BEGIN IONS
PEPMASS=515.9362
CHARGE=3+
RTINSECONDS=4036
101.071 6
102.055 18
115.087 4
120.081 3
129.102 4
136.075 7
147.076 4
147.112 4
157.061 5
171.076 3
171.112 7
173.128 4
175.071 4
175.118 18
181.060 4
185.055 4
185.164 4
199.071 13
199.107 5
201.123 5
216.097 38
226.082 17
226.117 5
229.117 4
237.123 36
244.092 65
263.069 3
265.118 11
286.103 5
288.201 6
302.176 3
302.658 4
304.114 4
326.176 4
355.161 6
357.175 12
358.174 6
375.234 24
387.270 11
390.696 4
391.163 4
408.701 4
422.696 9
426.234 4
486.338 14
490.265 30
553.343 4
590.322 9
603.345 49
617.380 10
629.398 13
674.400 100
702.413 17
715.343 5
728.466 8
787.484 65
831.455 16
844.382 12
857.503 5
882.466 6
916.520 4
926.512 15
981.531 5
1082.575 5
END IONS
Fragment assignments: 175.118 -> y1 | 288.201 -> y2 | 375.234 -> y3 | 490.265 -> y4 | 603.345 -> y5 | 302.176 -> y5++ | 702.413 -> y6 | 831.455 -> y7 | 263.069 -> b2 | 391.163 -> b3 | 715.343 -> b6 | 358.174 -> b6++ | 844.382 -> b7 | 422.696 -> b7++ | 237.123 -> y4-NH3++ | 199.071 -> b2-CH4SO | 426.234 -> b4-CH4SO | 355.161 -> int. PQE | 357.175 -> int. QEV | 101.071 -> imm(Q) | 102.055 -> imm(E)
Match: M(+15.99)DKVPQEVIDSIR
Posterior probability: 99%
Competing matches: none in contention
Modifications: oxidation on M1; Mass error: -0.0 ppm; Source protein: Isopropylmalate dehydrogenase-like domain-containing protein (AXG93_1913s1520, A0A176WIK8); Residues: 100-112; Taxon: Marchantia polymorpha; Precursor neutral mass: 1544.787 Da

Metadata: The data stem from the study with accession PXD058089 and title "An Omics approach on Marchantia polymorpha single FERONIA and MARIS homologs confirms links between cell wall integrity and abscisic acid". The sample derives from Marchantia polymorpha. The sample: run type: fraction series; material: thallus with rhizoids; pooled conditions: Tak-1, Tak-2, Mpfer-1, Mpmri-1; extract: strong cation exchange fractionation; fraction: SCX fraction 7. Enzymatic digestion was performed using trypsin. MS2 spectra: HCD, acquired on Q Exactive Plus.